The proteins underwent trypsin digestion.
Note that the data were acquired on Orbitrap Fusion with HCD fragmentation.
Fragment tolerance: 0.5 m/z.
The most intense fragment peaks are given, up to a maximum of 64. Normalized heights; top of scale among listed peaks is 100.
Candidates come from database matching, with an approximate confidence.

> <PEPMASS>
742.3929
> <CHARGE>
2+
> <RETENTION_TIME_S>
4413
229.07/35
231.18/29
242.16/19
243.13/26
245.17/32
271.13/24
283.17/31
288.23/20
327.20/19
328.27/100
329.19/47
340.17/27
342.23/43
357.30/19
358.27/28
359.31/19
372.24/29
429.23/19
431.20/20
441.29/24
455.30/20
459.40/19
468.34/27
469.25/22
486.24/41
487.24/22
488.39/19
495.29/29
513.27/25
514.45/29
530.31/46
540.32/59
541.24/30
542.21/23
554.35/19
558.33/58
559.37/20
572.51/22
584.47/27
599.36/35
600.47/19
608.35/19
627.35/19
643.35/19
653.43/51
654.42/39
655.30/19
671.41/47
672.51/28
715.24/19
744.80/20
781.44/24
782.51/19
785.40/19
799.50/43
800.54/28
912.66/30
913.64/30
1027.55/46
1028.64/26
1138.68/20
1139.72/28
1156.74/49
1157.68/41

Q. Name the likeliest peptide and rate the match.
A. AAGATWIQLDEPVL (99%)

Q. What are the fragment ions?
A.
328.27 → y3
540.32 → b6-H2O
558.33 → b6
653.43 → b7-H2O
1156.74 → b11
671.41 → b7
530.31 → a6
1027.55 → b10
799.50 → b8
1157.68 → b11 iso1
912.66 → b9
372.24 → b5
231.18 → y2
800.54 → b8 iso1
243.13 → a4
1028.64 → b10 iso1
271.13 → b4
781.44 → b8-H2O
559.37 → b6 iso1
1138.68 → b11-H2O
554.35 → y5-H2O

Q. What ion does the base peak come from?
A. The peak at m/z 328.27 is the ion y3, which here means the last 3 residues (PVL), charge 1+.